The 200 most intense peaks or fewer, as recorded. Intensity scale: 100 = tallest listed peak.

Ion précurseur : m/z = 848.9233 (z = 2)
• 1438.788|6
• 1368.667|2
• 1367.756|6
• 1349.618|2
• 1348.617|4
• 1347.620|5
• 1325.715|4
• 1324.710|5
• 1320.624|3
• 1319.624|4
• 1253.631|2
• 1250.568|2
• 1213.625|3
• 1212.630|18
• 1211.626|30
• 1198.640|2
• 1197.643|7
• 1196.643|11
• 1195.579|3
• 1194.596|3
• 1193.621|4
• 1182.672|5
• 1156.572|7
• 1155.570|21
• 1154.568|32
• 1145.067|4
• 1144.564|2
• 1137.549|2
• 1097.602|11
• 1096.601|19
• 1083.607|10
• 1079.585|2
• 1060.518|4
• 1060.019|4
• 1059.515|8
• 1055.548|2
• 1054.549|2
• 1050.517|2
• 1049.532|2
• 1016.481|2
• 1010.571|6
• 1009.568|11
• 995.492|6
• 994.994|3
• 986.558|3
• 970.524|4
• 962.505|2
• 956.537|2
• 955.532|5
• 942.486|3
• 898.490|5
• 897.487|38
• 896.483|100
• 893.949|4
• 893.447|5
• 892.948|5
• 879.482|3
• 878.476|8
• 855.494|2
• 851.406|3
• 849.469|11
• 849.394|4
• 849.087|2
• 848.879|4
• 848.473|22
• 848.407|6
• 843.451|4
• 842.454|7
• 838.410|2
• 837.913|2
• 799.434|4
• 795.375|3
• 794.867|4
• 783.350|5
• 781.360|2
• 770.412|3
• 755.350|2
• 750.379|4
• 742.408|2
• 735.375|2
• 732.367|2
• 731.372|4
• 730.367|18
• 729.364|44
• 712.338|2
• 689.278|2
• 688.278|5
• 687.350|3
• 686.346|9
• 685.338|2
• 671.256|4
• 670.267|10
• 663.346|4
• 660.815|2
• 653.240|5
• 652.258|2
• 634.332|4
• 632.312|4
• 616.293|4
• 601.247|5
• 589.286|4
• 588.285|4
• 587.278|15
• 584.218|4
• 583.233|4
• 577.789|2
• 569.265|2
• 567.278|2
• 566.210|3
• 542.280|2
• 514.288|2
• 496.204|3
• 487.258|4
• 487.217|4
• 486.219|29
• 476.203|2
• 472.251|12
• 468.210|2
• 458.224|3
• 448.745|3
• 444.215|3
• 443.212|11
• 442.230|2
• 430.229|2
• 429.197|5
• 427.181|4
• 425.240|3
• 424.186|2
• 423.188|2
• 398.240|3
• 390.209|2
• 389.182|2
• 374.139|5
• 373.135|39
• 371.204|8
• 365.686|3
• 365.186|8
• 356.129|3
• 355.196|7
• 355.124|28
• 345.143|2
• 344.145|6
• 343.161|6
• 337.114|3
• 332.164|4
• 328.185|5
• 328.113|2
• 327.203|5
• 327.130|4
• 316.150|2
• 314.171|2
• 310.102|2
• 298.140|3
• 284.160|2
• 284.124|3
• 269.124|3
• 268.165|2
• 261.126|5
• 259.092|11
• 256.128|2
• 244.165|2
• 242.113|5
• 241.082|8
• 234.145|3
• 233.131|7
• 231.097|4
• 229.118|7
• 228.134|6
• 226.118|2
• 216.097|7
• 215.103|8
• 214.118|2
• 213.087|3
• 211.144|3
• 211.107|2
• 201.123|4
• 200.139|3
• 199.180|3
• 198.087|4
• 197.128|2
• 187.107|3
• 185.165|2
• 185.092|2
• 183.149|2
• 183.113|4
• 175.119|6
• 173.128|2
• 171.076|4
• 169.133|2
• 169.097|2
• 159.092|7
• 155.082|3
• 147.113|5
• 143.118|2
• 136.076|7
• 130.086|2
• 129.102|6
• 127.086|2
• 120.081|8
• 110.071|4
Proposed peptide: [Formyl]-ETNLDSLPLVDTHSK 0.85
Formula: C72H117N19O28
Monoisotopic mass: 1695.8315 Da
Bond coverage: 13 of 14
Residues the ladder does not order: E1-T2
Fragment ions: immonium H 110.071, y1-H2O 129.102, y1-NH3 130.086, y1 147.113, internal-SL-CO 173.128, internal-SL-H2O 183.113, internal-LP-CO 183.149, internal-VD-CO 187.107, internal-TN-H2O 198.087, internal-NL-CO 200.139, internal-SL 201.123, internal-LP 211.144, internal-VD 215.103, internal-TN 216.097, internal-NL 228.134, internal-LD 229.118, a2 231.097, y2 234.145, b2-H2O 241.082, b2 259.092, internal-LDS-H2O 298.140, internal-LDS 316.150, internal-LVD 328.185, internal-NLD 343.161, a3 345.143, b3-H2O 355.124, b3-H2O isotope 356.129, y3 371.204, b3 373.135, b3 isotope 374.139, internal-PLVD 425.240, y8 2+ 448.745, a4 458.224, b4-H2O 468.210, y4 472.251, b4 486.219, y5-H2O 569.265, b5-H2O 583.233, b5-NH3 584.218, y5 587.278, y5 isotope 588.285, b5 601.247, internal-PLVDTH 663.346, b6-H2O 670.267, b6-NH3 671.256, y6 686.346, y6 isotope 687.350, b6 688.278, b6 isotope 689.278, b7-H2O 783.350, y7 799.434, y8-H2O 878.476, y8-H2O isotope 879.482, y8 896.483, y8 isotope 897.487, y8 2nd isotope 898.490, y9 1009.568, y9 isotope 1010.571, y10 1096.601, y10 isotope 1097.602, y11-H2O 1193.621, y11-NH3 1194.596, y11 1211.626, y11 isotope 1212.630, y11 2nd isotope 1213.625, y12 1324.710, y12 isotope 1325.715

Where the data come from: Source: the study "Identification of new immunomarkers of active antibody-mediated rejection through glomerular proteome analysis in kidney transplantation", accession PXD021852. The biological material was derived from Homo sapiens. Sample conditions: material: laser-microdissected glomeruli from FFPE kidney allograft biopsy. Cleaved with trypsin. The experiment used Orbitrap Fusion Lumos as its mass spectrometer.